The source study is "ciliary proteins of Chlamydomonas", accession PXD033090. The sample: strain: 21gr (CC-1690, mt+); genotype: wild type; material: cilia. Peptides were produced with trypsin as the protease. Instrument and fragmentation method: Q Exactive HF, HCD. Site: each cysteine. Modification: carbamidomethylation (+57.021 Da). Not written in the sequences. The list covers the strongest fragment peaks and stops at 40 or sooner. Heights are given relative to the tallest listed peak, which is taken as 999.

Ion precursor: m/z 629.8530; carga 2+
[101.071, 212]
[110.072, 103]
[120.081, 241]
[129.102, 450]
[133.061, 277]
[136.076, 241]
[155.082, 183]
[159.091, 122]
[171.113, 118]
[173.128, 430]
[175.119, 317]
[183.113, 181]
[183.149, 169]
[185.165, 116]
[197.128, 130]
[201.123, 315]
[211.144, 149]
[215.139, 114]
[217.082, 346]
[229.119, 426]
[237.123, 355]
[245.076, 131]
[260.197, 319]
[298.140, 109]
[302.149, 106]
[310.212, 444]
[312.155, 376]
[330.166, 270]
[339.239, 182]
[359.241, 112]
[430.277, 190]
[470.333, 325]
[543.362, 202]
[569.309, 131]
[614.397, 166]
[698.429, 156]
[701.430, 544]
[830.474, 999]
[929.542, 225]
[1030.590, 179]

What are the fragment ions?
175.119 (y1 +R) | 359.241 (y3 +AL) | 430.277 (y4 +A) | 543.362 (y5 +L) | 614.397 (y6 +A) | 701.430 (y7 +S) | 830.474 (y8 +E) | 929.542 (y9 +V) | 1030.590 (y10 +T) | 229.119 (b2 +LD) | 330.166 (b3 +T) | 312.155 (b3-H2O) | 201.123 (a2) | 217.082 (internal DT)

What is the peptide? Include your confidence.
LDTVESALAALR [99%]

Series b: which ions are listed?
b2 and b3.

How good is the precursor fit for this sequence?
The error is -1.1 ppm, given a calculated m/z of 629.8537.

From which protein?
Uncharacterized protein (CHLRE_11g467580v5, A0A2K3D7D0), residues 2193 to 2204.

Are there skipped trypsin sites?
Missed sites: 0.